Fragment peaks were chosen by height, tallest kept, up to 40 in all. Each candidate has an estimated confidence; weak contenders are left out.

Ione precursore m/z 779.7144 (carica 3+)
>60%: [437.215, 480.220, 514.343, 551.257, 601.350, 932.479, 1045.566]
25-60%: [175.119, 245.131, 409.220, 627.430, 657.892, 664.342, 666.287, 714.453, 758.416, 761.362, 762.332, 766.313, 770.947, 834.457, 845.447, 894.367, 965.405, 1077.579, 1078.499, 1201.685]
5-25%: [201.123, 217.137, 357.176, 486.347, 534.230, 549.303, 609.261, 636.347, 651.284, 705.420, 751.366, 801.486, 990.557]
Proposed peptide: VEQLFQVMNGILAQDSACSQR (fairly high, 90%)
Mods: none
Molecular formula: C98H161N29O33S2
Calculated monoisotopic mass: 2336.1253 Da
Intensity explained: 13%
Backbone bonds with an ion: 7 of 20
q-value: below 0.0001
Interpreted peaks:
m/z 175.12: y1
m/z 201.12: a2
m/z 357.18: b3
m/z 651.28: y6
m/z 766.31: y7
m/z 894.37: y8
m/z 965.41: y9
m/z 1078.50: y10

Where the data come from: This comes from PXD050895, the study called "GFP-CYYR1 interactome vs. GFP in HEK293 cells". The sample material stems from Homo sapiens. Protease used: trypsin. The measurements used Q Exactive HF-X as the mass spectrometer and HCD for fragmentation.